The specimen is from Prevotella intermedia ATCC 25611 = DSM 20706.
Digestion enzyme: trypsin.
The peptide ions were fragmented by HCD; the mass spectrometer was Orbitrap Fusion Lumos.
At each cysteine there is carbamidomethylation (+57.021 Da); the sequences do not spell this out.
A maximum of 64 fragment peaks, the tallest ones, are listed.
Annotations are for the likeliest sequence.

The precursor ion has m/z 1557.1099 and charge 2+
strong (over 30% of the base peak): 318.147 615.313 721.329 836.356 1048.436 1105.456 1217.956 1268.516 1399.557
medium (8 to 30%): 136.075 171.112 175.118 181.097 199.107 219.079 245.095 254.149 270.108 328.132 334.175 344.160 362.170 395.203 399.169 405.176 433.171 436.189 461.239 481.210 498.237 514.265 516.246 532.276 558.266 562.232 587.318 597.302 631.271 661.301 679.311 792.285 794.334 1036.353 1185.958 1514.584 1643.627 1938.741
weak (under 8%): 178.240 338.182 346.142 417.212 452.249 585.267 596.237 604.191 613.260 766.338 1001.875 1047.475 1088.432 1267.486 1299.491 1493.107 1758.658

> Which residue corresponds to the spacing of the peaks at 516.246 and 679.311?
The interval measures 163.065 and matches tyrosine (Y), residue mass 163.063.

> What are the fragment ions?
175.118 y1+ +R, 338.182 y2+ +Y, 395.203 y3+ +G, 558.266 y4+ +Y, 721.329 y5+ +Y, 836.356 y6+ +D, 1048.436 y8+ +PD, 1105.456 y9+ +G, 1268.516 y10+ +Y, 1399.557 y11+ +M, 1514.584 y12+ +D, 1643.627 y13+ +E, 1758.658 y14+ +D, 1001.875 y16++ +PM(ox), 1217.956 y20++, 1299.491 y21++ +Y, 171.112 b2+ +VA, 318.147 b3+ +M(ox), 516.246 b5+ +PT, 679.311 b6+ +Y, 1088.432 y9-NH3+, 1938.741 y16-CH4SO+, 1185.958 y20-CH4SO++, 1267.486 y21-CH4SO++, 254.149 b3-CH4SO+, 452.249 b5-CH4SO+, 498.237 b5-H2O+, 615.313 b6-CH4SO+, 661.301 b6-H2O+, 1047.475 b10-CH4SO+, 181.097 internal-PT-H2O, 199.107 internal-PT, 219.079 internal-AM(ox), 245.095 internal-M(ox)P, 270.108 internal-PGD, 328.132 internal-M(ox)PT-H2O, 344.160 internal-PTY-H2O, 346.142 internal-M(ox)PT, 362.170 internal-PTY, 433.171 internal-YPGD, 604.191 internal-PM(ox)DED, 631.271 internal-PTYPGD, 136.075 immonium Y

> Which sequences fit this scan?
VAM(ox)PTYPGDYPM(ox)DEDMYGPDDYYGYR, probability 99%

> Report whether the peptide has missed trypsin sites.
None present.